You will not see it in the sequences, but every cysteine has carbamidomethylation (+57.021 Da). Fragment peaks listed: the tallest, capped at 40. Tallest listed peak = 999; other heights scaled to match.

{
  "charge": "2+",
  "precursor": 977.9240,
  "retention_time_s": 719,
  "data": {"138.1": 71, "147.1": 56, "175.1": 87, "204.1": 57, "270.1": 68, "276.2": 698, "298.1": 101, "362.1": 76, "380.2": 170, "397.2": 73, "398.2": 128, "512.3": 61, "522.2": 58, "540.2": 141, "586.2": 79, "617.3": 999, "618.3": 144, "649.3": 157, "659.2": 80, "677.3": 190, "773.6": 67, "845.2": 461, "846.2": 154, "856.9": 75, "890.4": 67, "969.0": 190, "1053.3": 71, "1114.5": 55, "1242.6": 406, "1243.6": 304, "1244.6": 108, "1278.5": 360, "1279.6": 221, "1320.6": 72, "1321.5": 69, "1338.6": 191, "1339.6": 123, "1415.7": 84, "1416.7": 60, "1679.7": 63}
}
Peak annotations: [(175.1, "y1 +R"), (276.2, "y2 +T"), (617.3, "y5 +PED"), (890.4, "y8 +GTD"), (1053.3, "y9 +Y"), (1278.5, "y11 +PQ"), (1415.7, "y12 +H"), (856.9, "y14²⁺ +HC"), (380.2, "b3 +EIH"), (540.2, "b4 +C"), (677.3, "b5 +H"), (1338.6, "b11"), (1679.7, "b14 +PED"), (362.1, "b3-H2O"), (522.2, "b4-H2O"), (659.2, "b5-H2O"), (1320.6, "b11-H2O"), (512.3, "a4"), (649.3, "a5"), (969.0, "p-H2O²⁺"), (618.3, "y5 M+1"), (1279.6, "y11 M+1"), (1339.6, "b11 M+1"), (1416.7, "y12 M+1")]
Candidate: EIHCHPQYGTDPEDTR - confident
Modifications: only the fixed ones
Molecular formula: C81H119N25O30S
Mass error: +3.0 ppm
Share of listed intensity explained: 66%
Cleavages seen: 9 of 15
Measured neutral mass: 1953.833 Da
Residues the ladder does not order: E1-I2, P6-Q7, G9-D11, P12-D14

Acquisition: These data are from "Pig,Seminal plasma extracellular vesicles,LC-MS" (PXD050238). The sample originates from Sus scrofa domesticus. Sample conditions: strain: Yorkshire; material: seminal plasma extracellular vesicles; extract: ultracentrifugation-isolated vesicles, urea lysis, FASP trypsin digest. The proteins were cleaved with trypsin. Instrument: Orbitrap Fusion; fragmentation: HCD. Low-resolution MS/MS; allow 0.5 m/z on fragment masses.